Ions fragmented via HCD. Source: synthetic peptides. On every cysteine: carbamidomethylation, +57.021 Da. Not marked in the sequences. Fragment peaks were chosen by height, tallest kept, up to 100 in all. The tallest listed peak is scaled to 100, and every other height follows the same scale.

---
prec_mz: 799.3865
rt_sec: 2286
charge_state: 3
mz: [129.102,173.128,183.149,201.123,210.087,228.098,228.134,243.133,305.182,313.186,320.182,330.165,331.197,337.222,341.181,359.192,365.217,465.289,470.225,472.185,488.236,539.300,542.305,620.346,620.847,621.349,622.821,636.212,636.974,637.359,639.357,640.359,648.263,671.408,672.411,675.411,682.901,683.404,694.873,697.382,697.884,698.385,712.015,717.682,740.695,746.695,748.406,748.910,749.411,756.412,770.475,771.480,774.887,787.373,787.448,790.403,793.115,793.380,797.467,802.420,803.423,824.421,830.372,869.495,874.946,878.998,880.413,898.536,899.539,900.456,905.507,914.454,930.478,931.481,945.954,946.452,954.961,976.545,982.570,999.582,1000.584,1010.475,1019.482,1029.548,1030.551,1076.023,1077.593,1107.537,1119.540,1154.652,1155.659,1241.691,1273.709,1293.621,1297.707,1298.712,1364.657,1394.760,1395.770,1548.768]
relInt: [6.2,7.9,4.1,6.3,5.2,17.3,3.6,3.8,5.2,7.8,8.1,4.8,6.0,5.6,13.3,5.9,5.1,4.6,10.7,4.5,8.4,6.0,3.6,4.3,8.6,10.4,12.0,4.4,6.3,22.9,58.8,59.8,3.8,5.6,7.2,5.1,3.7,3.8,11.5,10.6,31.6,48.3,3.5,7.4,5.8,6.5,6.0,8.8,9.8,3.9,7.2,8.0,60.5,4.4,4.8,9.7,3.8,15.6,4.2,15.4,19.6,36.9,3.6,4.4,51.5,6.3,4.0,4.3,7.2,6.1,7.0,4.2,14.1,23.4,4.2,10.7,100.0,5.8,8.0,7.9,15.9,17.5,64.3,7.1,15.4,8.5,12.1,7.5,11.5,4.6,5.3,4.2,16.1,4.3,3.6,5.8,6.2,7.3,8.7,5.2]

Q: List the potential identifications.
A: GTSLECTVCDPVTATETRLGTK
Match probability: 99%

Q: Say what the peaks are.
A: 129.102 = y1-H2O | 201.123 = y4-NH3++ | 228.098 = b3-H2O | 243.133 = int. LE | 305.182 = y3 | 330.165 = int. SLE | 331.197 = a4 | 341.181 = b4-H2O | 359.192 = b4 | 470.225 = b5-H2O | 472.185 = int. VCDP | 488.236 = b5 | 539.300 = y10++ | 637.359 = y12++ | 648.263 = b6 | 675.411 = y6 | 694.873 = y13++ | 717.682 = y19+++ | 746.695 = y20+++ | 774.887 = y14++ | 793.380 = precursor-H2O+++ | 824.421 = y15++ | 830.372 = b8-H2O | 874.946 = y16++ | 905.507 = y8 | 945.954 = y17-H2O++ | 946.452 = y17-NH3++ | 954.961 = y17++ | 976.545 = y9 | 1010.475 = y18-H2O++ | 1019.482 = y18++ | 1076.023 = y19++ | 1077.593 = y10 | 1119.540 = y20++ | 1273.709 = y12 | 1548.768 = y14